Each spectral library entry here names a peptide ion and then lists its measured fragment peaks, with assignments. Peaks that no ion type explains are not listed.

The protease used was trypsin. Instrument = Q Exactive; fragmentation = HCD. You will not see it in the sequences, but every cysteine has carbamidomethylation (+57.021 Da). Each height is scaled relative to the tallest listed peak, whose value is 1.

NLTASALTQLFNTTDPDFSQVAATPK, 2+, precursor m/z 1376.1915
129.102 | 0.132 <y1-H2O>
130.085 | 0.090 <y1-NH3>
147.112 | 0.300 <y1>
173.092 | 0.098 <TA internal>
200.137 | 0.235 <a2>
212.102 | 0.098 <TQ-H2O internal>
213.085 | 0.080 <DP internal>
215.138 | 0.083 <LT internal>
216.097 | 0.081 <NT internal>
226.153 | 0.266 <y2-H2O>
228.133 | 0.389 <b2>
230.112 | 0.171 <TQ internal>
244.164 | 1.000 <y2>
301.185 | 0.112 <a3>
311.170 | 0.367 <b3-H2O>
325.185 | 0.083 <LTQ-H2O internal>
329.179 | 0.161 <b3>
343.195 | 0.119 <LTQ internal>
345.211 | 0.506 <y3>
382.209 | 0.235 <b4-H2O>
398.239 | 0.125 <y4-H2O>
400.216 | 0.078 <b4>
416.246 | 0.175 <y4>
469.232 | 0.091 <b5-H2O>
470.217 | 0.098 <b5-NH3>
487.292 | 0.338 <y5>
540.274 | 0.519 <b6-H2O>
541.264 | 0.199 <b6-NH3>
558.283 | 0.295 <b6>
586.352 | 0.102 <y6>
653.353 | 0.122 <b7-H2O>
654.340 | 0.198 <b7-NH3>
671.372 | 0.246 <b7>
674.306 | 0.077 <PDFSQV internal>
754.402 | 0.135 <b8-H2O>
755.387 | 0.094 <b8-NH3>
772.405 | 0.138 <b8>
801.432 | 0.131 <y8>
882.449 | 0.091 <b9-H2O>
948.500 | 0.118 <y9>
995.540 | 0.076 <b10-H2O>
1013.545 | 0.149 <b10>
1160.587 | 0.470 <y11>
1477.685 | 0.118 <y14>
1738.794 | 0.119 <y16>
Estimated confidence: very high

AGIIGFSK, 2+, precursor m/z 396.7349
101.071 | 0.126 <a2>
101.107 | 0.029 <imm. K>
120.080 | 0.494 <imm. F>
129.065 | 0.169 <b2>
129.102 | 0.404 <y1-H2O>
130.086 | 0.172 <y1-NH3>
143.118 | 0.194 <GI-CO internal>
147.112 | 0.332 <y1>
171.112 | 0.126 <GI internal>
177.102 | 0.144 <GF-CO internal>
199.180 | 0.231 <II-CO internal>
205.097 | 0.083 <GF internal>
207.113 | 0.119 <FS-CO internal>
214.154 | 0.063 <a3>
216.134 | 0.251 <y2-H2O>
227.176 | 0.056 <II internal>
234.144 | 0.849 <y2>
235.108 | 0.086 <FS internal>
242.149 | 0.273 <b3>
276.161 | 0.049 <y5^2>
284.196 | 0.065 <GII internal>
292.128 | 0.065 <GFS internal>
318.181 | 0.068 <IGF internal>
381.212 | 0.228 <y3>
405.211 | 0.057 <IGFS internal>
420.221 | 0.070 <y4-H2O>
438.233 | 1.000 <y4>
533.305 | 0.083 <y5-H2O>
551.316 | 0.880 <y5>
664.404 | 0.064 <y6>
721.418 | 0.217 <y7>
Estimated confidence: very high

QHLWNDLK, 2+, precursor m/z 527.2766
110.071 | 0.299 <imm. H>
129.102 | 0.135 <y1-H2O>
130.086 | 0.036 <y1-NH3>
147.113 | 0.065 <y1>
223.156 | 0.066 <HL-CO internal>
248.113 | 0.333 <b2-H2O>
249.097 | 1.000 <b2-NH3>
251.150 | 0.071 <HL internal>
266.124 | 0.091 <b2>
361.198 | 0.046 <b3-H2O>
362.178 | 0.082 <b3-NH3>
379.209 | 0.052 <b3>
463.241 | 0.097 <y7^2>
489.275 | 0.098 <y4>
518.269 | 0.261 <parent-H2O^2>
658.314 | 0.047 <y5-NH3>
675.340 | 0.543 <y5>
771.399 | 0.052 <y6-NH3>
788.423 | 0.622 <y6>
Estimated confidence: high

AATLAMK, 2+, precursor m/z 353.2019
104.053 | 0.096 <imm. M>
115.086 | 1.000 <a2>
129.102 | 0.684 <y1-H2O>
130.086 | 0.523 <y1-NH3>
143.081 | 0.497 <b2>
145.096 | 0.038 <AT-CO internal>
147.112 | 0.789 <y1>
173.091 | 0.053 <AT internal>
185.128 | 0.077 <LA internal>
187.143 | 0.832 <TL-CO internal>
197.127 | 0.423 <TL-H2O internal>
215.138 | 0.453 <TL internal>
226.118 | 0.089 <b3-H2O>
244.129 | 0.099 <b3>
260.141 | 0.078 <y2-H2O>
268.164 | 0.151 <ATL-H2O internal>
278.152 | 0.480 <y2>
286.175 | 0.450 <ATL internal>
308.676 | 0.150 <y6-H2O^2>
339.200 | 0.069 <b4-H2O>
344.195 | 0.058 <parent-H2O^2>
349.188 | 0.552 <y3>
357.213 | 0.058 <b4>
410.240 | 0.043 <b5-H2O>
462.267 | 0.501 <y4>
563.319 | 0.470 <y5>
616.345 | 0.110 <y6-H2O>
634.357 | 0.150 <y6>
Estimated confidence: very high

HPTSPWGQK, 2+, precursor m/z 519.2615
101.071 | 0.032 <imm. Q>
110.071 | 1.000 <imm. H>
129.101 | 0.169 <y1-H2O>
130.086 | 0.101 <y1-NH3>
147.112 | 0.123 <y1>
159.091 | 0.026 <imm. W>
186.086 | 0.037 <GQ internal>
235.118 | 0.625 <b2>
256.144 | 0.046 <PW-CO internal>
257.159 | 0.030 <y2-H2O>
258.144 | 0.056 <y2-NH3>
284.138 | 0.065 <PW internal>
332.192 | 0.112 <y3>
341.158 | 0.024 <PWG internal>
405.184 | 0.029 <b4-H2O>
450.730 | 0.096 <y8^2>
469.219 | 0.037 <PWGQ internal>
510.252 | 0.078 <parent-H2O^2>
615.323 | 0.137 <y5>
688.322 | 0.033 <b6-H2O>
702.350 | 0.085 <y6>
763.345 | 0.028 <b7>
785.393 | 0.029 <y7-H2O>
803.397 | 0.084 <y7>
883.426 | 0.030 <y8-NH3>
900.456 | 0.186 <y8>
Estimated confidence: very high

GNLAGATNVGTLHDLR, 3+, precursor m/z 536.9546
101.071 | 0.073 <AG-CO internal>
110.071 | 0.089 <imm. H>
129.065 | 0.126 <AG internal>
144.076 | 0.042 <a2>
155.044 | 0.247 <b2-NH3>
157.134 | 0.073 <LA-CO internal>
172.071 | 1.000 <b2>
175.118 | 0.152 <y1>
185.128 | 0.053 <LA internal>
186.122 | 0.087 <NV-CO internal>
198.087 | 0.044 <TN-H2O internal>
200.103 | 0.088 <AGA internal>
212.103 | 0.066 <GAT-H2O internal>
214.119 | 0.042 <NV internal>
216.097 | 0.187 <TN internal>
230.114 | 0.054 <GAT internal>
253.092 | 0.049 <HD internal>
257.159 | 0.104 <a3>
268.129 | 0.044 <b3-NH3>
270.647 | 0.047 <y4^2>
285.154 | 0.279 <b3>
287.135 | 0.046 <ATN internal>
288.202 | 0.713 <y2>
315.165 | 0.042 <TNV internal>
403.227 | 0.105 <y3>
540.286 | 0.152 <y4>
563.301 | 0.048 <y10^2>
627.329 | 0.058 <y12^2>
653.369 | 0.069 <y5>
662.854 | 0.047 <y13^2>
754.418 | 0.082 <y6>
811.438 | 0.616 <y7>
910.504 | 0.123 <y8>
1024.541 | 0.073 <y9>
Estimated confidence: very high